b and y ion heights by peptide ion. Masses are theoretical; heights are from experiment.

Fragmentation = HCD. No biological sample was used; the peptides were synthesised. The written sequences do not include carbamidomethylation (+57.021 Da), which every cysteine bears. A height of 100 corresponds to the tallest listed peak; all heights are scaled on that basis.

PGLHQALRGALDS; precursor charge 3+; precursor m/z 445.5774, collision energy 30
106.050 ... 66 (y1)
155.081 ... 22 (b2)
221.077 ... 27 (y2)
267.145 ... 15 (b5²⁺)
268.166 ... 9 (b3)
302.664 ... 4 (b6²⁺)
405.224 ... 25 (b4)
465.767 ... 14 (b9²⁺)
501.286 ... 100 (b10²⁺)
533.283 ... 5 (b5)
534.283 ... 8 (y10²⁺)
557.828 ... 34 (b11²⁺)
604.320 ... 4 (b6)
615.341 ... 75 (b12²⁺)
619.336 ... 8 (y12²⁺)
717.404 ... 4 (b7)
731.405 ... 6 (y7)
802.442 ... 11 (y8)
930.500 ... 3 (y9)
1001.564 ... 5 (b10)

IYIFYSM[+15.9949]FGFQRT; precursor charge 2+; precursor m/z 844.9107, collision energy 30
276.167 ... 6 (y2)
277.155 ... 100 (b2)
390.239 ... 24 (b3)
404.225 ... 7 (y3)
495.229 ... 2 (y8²⁺)
537.307 ... 3 (b4)
551.294 ... 5 (y4)
576.761 ... 2 (y9²⁺)
608.315 ... 18 (y5)
650.295 ... 2 (y10²⁺)
755.383 ... 16 (y6)
902.419 ... 10 (y7)
989.451 ... 36 (y8)
1152.514 ... 35 (y9)
1299.583 ... 37 (y10)
1412.667 ... 13 (y11)
1413.655 ... 5 (b11)

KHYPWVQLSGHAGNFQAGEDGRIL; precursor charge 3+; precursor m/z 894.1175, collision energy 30
245.186 ... 3 (y2)
266.161 ... 40 (b2)
429.224 ... 72 (b3)
458.309 ... 47 (y4)
573.336 ... 12 (y5)
667.344 ... 10 (b11²⁺)
674.336 ... 6 (y13²⁺)
702.862 ... 3 (b12²⁺)
731.373 ... 3 (b13²⁺)
742.866 ... 9 (y14²⁺)
759.400 ... 25 (y7)
771.376 ... 4 (y15²⁺)
788.394 ... 7 (b14²⁺)
811.425 ... 4 (b6)
814.892 ... 7 (y16²⁺)
830.437 ... 35 (y8)
861.929 ... 7 (b15²⁺)
871.434 ... 7 (y17²⁺)
925.958 ... 6 (b16²⁺)
935.464 ... 7 (y18²⁺)
958.495 ... 15 (y9)
961.476 ... 4 (b17²⁺)
984.998 ... 16 (y19²⁺)
1052.568 ... 3 (b8)
1078.038 ... 12 (y20²⁺)
1105.564 ... 9 (y10)
1126.564 ... 100 (y21²⁺)
1196.621 ... 6 (b10)
1208.096 ... 29 (y22²⁺)
1219.607 ... 6 (y11)
1276.628 ... 22 (y12)
1347.665 ... 19 (y13)
1541.745 ... 6 (y15)

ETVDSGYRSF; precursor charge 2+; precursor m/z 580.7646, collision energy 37
166.086 ... 6 (y1)
231.098 ... 14 (b2)
253.118 ... 3 (y2)
409.219 ... 10 (y3)
572.283 ... 12 (y4)
629.304 ... 41 (y5)
716.336 ... 100 (y6)
831.363 ... 98 (y7)
930.432 ... 32 (y8)
1031.479 ... 3 (y9)